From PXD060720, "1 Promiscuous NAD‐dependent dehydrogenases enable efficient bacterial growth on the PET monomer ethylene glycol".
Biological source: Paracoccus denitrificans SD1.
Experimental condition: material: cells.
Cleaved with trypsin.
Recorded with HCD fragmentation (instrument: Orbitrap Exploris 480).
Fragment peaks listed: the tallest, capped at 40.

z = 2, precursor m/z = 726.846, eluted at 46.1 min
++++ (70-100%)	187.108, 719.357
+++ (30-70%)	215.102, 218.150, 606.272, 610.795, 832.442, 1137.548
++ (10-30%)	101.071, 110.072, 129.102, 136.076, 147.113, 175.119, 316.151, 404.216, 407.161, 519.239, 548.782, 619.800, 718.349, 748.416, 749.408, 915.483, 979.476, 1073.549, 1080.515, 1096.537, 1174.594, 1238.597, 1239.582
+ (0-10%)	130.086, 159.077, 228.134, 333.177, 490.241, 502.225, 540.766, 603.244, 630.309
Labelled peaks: 129.10 is y1-H2O, 130.09 is y1-NH3, 147.11 is y1, 159.08 is internal-TG, 187.11 is a2, 215.10 is b2, 218.15 is y2, 316.15 is b3, 333.18 is y3, 404.22 is y4, 407.16 is internal-TGTM[+15.9949], 490.24 is y9^2+, 519.24 is y5, 540.77 is y10^2+, 603.24 is b6-H2O, 606.27 is y6, 610.80 is y12-H2O^2+, 619.80 is y12^2+, 719.36 is y7, 832.44 is y8, 915.48 is y9-CH4SO, 979.48 is y9, 1073.55 is y11-CH4SO, 1080.52 is y10, 1137.55 is y11, 1174.59 is y12-CH4SO, 1238.60 is y12
Hits: {"DVTGTM[+15.9949]ILSDADAK": "high"}
Mods: oxidation on M6 | Chemical formula: C59H101N15O25S | Bonds covered: 12 of 13 | Observed mass: 1451.677 Da | Stretches of unproven order: D1-V2